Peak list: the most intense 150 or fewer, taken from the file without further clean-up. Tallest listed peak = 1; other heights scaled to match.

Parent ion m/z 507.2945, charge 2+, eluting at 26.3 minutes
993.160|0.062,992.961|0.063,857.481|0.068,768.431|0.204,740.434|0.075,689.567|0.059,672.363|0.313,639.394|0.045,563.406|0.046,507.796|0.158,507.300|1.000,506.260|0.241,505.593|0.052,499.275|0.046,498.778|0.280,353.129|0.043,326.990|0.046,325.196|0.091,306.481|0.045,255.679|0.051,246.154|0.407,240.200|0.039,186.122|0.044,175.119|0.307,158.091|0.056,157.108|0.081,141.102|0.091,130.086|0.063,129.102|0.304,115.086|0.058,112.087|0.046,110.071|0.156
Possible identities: {"RK(cam)PVTEAR": "90%"}
Molecular formula: C42H76N16O13; Theoretical neutral mass: 1012.5778 Da; Precursor mass error: -3.3 ppm; Cleavages seen: 5 of 7; From protein: Lactotransferrin (LTF, P02788); Residues: 599-606; Residues whose order the peaks leave open: P3-T5
Ions assigned:
mz,ion
112.087,imm(R-NH3)
157.108,y1-H2O
158.091,y1-NH3
175.119,y1
246.154,y2
325.196,b2-NH3
498.778,p-NH3++
499.275,p-NH3++ 13C
639.394,b5
672.363,y6
740.434,a6
768.431,b6
857.481,y7

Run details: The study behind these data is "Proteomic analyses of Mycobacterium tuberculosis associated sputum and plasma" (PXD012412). The study covers Mycobacterium tuberculosis and Homo sapiens. The sample: extract: FASP tryptic digest. Protein cleavage by trypsin. Setup: Q Exactive, HCD.